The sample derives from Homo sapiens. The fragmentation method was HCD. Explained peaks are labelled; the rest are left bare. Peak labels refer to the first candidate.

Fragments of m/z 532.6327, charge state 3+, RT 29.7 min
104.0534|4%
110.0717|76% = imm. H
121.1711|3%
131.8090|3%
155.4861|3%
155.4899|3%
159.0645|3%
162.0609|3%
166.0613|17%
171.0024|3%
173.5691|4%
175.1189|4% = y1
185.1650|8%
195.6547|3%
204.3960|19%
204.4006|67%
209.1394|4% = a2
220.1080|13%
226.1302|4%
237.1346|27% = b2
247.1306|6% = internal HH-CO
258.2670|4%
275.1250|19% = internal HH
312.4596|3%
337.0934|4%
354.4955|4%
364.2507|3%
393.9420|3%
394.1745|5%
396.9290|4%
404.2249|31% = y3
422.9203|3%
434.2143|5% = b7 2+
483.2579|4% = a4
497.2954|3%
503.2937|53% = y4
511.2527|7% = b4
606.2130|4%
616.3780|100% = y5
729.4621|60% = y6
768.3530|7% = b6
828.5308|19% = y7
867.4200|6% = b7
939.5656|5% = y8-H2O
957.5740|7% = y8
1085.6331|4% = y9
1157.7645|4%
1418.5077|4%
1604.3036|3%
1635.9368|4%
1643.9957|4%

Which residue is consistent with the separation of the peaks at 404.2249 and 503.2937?
That is a gap of 99.0688, so it matches valine (V) (residue mass 99.0684).

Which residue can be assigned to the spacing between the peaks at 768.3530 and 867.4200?
Here the gap is 99.0670, a match for valine (V) with its residue mass of 99.0684.

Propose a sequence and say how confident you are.
VHHHQEVILVQTR
Confidence in the match: 0.99
Alternatives: none in contention